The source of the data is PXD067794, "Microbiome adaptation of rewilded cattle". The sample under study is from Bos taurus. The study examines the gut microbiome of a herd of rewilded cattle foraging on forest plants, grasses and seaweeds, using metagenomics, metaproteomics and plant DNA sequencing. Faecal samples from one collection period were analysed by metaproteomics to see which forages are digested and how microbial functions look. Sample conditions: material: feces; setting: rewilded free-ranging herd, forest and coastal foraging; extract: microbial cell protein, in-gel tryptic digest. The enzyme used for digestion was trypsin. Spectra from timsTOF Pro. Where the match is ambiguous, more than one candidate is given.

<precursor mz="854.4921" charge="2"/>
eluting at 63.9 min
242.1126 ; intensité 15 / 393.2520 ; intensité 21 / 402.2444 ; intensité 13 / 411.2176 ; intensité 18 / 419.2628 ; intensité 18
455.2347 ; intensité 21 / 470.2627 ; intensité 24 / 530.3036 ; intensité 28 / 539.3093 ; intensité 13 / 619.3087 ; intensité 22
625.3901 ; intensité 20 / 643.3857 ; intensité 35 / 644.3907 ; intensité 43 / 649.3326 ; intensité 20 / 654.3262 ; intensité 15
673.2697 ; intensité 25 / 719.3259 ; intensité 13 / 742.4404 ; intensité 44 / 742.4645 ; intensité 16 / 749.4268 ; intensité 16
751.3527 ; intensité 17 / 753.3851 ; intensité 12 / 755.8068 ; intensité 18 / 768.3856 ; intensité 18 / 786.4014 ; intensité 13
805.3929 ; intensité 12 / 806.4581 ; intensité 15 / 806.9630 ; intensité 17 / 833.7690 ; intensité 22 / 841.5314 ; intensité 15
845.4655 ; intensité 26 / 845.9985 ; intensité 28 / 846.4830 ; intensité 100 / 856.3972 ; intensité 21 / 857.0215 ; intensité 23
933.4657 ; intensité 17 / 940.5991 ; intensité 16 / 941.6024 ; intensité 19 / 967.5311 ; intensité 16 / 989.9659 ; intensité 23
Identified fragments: y3 = 402.2444, y4 = 530.3036, y5 = 643.3857, y6 = 742.4645, y7 = 841.5314, y8 = 940.5991, y13 2+ = 749.4268, b5 = 539.3093, b7 = 768.3856, b4-H2O = 393.2520, b7-NH3 = 751.3527, y8 isotope = 941.6024
Leading candidate: PLSLQNDVVVLQLNR [0.99]
Calculated monoisotopic mass: 1706.9679 Da
Matched intensity: 26%
Backbone bonds with an ion: 8 of 14
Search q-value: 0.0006
Protein match: Elastase, neutrophil expressed (ELANE, G3MWP1)
Residues: 111-125
Neutral mass: 1706.970 Da
Order not fixed by the main ion series: P1-L2, S3-Q5, N6-D7, L13-R15